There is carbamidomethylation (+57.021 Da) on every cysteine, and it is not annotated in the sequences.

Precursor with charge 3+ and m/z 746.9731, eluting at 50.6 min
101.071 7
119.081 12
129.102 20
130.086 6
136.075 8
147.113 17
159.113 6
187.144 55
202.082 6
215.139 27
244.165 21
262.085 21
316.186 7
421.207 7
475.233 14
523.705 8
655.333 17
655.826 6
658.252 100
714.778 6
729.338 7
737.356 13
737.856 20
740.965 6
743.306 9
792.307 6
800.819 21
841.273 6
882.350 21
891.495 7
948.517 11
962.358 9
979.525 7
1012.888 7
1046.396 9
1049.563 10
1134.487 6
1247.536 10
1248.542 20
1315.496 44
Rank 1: TLTCYN(deam)GIPGDGCGHCPACK
Conf.: 90%
Modified residues: deamidation on N6
Theoretical neutral mass: 2237.8962 Da
Source protein: 7-cyano-7-deazaguanine synthase (queC, A0A6N2XHJ8)
Residues: 185-204
Organism: Bacteroides intestinalis
Neutral mass: 2237.897 Da
Residues whose order the peaks leave open: T1-L2, G7-I8, P9-D11, G12-C16, P17-C19
Ions assigned: y1-H2O (129.102), y1-NH3 (130.086), imm(Y) (136.075), y1 (147.113), a2 (187.144), b2 (215.139), int(TC) (262.085), b3 (316.186), y4 (475.233), y9^2 (523.705), y12^2 (658.252), precursor-H2O^3 (740.965), y14^2 (743.306), y15-NH3^2 (792.307), y15^2 (800.819), y16^2 (882.350), y17^2 (962.358), y18^2 (1012.888), y9 (1046.396), y12 (1315.496)

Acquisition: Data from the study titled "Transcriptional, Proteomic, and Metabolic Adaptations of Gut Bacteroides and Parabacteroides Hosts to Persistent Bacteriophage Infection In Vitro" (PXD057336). Pellets and lyophilized supernatants were lysed in SDS/TEAB, reduced with DTT, alkylated with IAA and trypsin-digested on S-Trap columns. 1D nanoLC-MS/MS ran on a 75 cm C18 column with a 140 min gradient on an Orbitrap Exploris 480, top-15 DDA. Cleavage enzyme: trypsin. MS2 spectra: HCD, acquired on Orbitrap Exploris 480.